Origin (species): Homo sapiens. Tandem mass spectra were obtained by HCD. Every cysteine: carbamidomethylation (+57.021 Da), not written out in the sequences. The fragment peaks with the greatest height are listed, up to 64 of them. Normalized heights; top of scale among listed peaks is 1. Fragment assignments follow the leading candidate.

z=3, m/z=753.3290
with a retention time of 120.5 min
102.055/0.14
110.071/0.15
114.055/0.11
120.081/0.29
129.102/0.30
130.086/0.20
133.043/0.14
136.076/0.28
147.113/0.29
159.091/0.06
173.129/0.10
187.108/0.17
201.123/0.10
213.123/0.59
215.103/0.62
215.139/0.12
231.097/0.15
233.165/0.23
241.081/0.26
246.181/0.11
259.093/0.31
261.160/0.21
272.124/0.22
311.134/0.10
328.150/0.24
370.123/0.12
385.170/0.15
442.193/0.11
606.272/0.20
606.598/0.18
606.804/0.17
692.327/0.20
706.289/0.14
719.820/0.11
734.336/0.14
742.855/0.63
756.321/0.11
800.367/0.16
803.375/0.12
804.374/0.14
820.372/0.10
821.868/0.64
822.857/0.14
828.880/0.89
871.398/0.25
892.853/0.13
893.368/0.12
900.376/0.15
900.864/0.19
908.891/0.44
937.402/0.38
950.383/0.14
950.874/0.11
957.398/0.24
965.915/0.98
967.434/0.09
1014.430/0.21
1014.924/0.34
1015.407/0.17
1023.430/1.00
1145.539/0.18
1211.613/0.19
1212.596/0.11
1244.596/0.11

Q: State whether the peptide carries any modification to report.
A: Yes, it has acetylation on the N-terminus.

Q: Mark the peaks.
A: 147.113 = y1, 246.181 = y2, 1211.613 = y9, 692.327 = y11++, 742.855 = y12++, 800.367 = y13++, 828.880 = y14++, 908.891 = y15++, 937.402 = y16++, 965.915 = y17++, 1023.430 = y18++, 114.055 = b1, 213.123 = b2, 328.150 = b3, 385.170 = b4, 442.193 = b5, 129.102 = y1-H2O, 130.086 = y1-NH3, 734.336 = y12-NH3++, 820.372 = y14-NH3++, 900.376 = y15-NH3++, 957.398 = y17-NH3++, 1014.430 = y18-H2O++, 1014.924 = y18-NH3++, 187.108 = int. VD-CO, 215.103 = int. VD, 272.124 = int. VDG, 102.055 = immonium E, 110.071 = immonium H, 133.043 = immonium C(cam), 159.091 = immonium W

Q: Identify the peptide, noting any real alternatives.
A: [+42.0106]-AVDGGCGDTGDWEGRWNHVK
Est. probability: 0.99

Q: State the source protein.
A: NEDD8-activating enzyme E1 catalytic subunit (UBA3, Q8TBC4), residues 23 to 42.